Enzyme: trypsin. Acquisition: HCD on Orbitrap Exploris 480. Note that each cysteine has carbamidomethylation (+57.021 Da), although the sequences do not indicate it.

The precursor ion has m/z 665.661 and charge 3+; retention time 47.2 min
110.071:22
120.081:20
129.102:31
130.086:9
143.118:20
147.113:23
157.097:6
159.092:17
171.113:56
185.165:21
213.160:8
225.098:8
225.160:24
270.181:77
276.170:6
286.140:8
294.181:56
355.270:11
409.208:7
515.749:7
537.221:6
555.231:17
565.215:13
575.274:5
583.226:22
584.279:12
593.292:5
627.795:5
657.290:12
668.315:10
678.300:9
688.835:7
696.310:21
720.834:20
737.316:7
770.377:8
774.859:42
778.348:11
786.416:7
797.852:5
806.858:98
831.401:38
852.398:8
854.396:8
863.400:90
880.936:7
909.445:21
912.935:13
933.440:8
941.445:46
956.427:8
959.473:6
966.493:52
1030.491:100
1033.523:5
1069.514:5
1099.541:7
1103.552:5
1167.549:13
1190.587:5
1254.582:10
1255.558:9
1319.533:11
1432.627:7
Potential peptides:
1. LGVLGDWSHPYLTM(ox)DFK - 0.99
Modified residues: oxidation on M14; Theoretical neutral mass: 1993.9608 Da; Matched intensity: 84%; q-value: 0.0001; Neutral mass: 1993.961 Da; Stretches of unproven order: T13-M14
Fragment annotation: 1030.491 y8 | 806.858 y13++ | 863.400 y14++ | 270.181 b3 | 171.113 b2 | 294.181 y2 | 966.493 y8-CH4SO | 941.445 y16++ | 774.859 y13-CH4SO++ | 831.401 y14-CH4SO++ | 129.102 y1-H2O | 147.113 y1 | 110.071 H immonium | 185.165 int(VL-CO) | 909.445 y16-CH4SO++ | 720.834 y11++ | 143.118 a2 | 120.081 F immonium | 159.092 W immonium | 912.935 y15++ | 1167.549 y9 | 657.290 y5 | 584.279 y9++ | 778.348 y12++ | 1254.582 y10 | 130.086 y1-NH3 | 286.140 int(LGD) | 933.440 y7 | 770.377 y6 | 854.396 y14-H2O++ | 213.160 int(VL) | 225.098 int(SH) | 880.936 y15-CH4SO++ | 515.749 y8++ | 688.835 y11-CH4SO++ | 737.316 int(PYLTM(ox)D) | 409.208 y3 | 157.097 int(GV) | 276.170 y2-H2O | 575.274 y9-H2O++ | 593.292 y5-CH4SO | 1103.552 y9-CH4SO | 797.852 y13-H2O++ | 627.795 y10++ | 1190.587 y10-CH4SO